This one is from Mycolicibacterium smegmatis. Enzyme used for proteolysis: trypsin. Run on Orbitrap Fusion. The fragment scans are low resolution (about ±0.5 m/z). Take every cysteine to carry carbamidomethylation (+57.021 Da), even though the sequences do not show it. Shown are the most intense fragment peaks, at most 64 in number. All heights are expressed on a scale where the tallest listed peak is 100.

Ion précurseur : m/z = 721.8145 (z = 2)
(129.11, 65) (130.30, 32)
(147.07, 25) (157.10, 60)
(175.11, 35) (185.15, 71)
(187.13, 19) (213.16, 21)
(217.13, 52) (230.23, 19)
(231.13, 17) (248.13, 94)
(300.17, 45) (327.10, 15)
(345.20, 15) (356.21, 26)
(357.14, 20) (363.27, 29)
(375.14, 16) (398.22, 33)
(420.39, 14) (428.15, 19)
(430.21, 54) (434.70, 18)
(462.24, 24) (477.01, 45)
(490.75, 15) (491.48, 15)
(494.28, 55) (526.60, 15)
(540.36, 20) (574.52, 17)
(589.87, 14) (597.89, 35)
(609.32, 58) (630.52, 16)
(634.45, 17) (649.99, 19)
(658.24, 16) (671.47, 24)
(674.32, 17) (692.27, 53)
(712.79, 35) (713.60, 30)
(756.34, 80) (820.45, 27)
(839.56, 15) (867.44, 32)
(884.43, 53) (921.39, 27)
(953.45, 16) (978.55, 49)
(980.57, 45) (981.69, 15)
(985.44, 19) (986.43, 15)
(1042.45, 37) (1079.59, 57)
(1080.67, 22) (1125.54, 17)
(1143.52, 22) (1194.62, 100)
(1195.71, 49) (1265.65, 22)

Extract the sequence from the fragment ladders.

Precursor at m/z 721.8145 and 2+, hence neutral mass 1441.614 Da.

The y series goes from the C-terminus, and its starting value is water plus a proton (19.018):
y1 175.11: +156.09 = R
y 494.28: +319.17 = possibly R + Y (order not shown)
y 609.32: +115.04 = D
y 756.34: +147.02 = F
y 884.43: +128.09 = K/Q
y 985.44: +101.01 = T
y 1042.45: +57.01 = G
y 1143.52: +101.07 = T
Final y -> MH+: 299.10 = possibly L/I + W (order not shown)

Series: b; read from: N-terminus; start: a proton (1.007):
b2 185.15: +184.14 = possibly A + L/I, or P + S (order not shown)
b3 300.17: +115.02 = D

That gives [184.14]DTGT(K/Q)FD[319.17]R; these steps do not settle the rest.

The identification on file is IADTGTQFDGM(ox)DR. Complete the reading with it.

- IA: calculated 184.121, observed 184.14
- GM(ox)D: calculated 319.084, observed 319.17
The whole peptide comes to 1441.614 Da, against 1441.614 measured.

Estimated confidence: 0.99
Matched peaks: 175.11: y1 | 494.28: y4 | 609.32: y5 | 756.34: y6 | 884.43: y7 | 985.44: y8 | 1042.45: y9 | 1143.52: y10 | 185.15: b2 | 300.17: b3 | 430.21: a5 | 157.10: a2 or y1-H2O | 1125.54: a11 or y10-H2O | 712.79: prec-H2O 2+ | 986.43: y8 M+1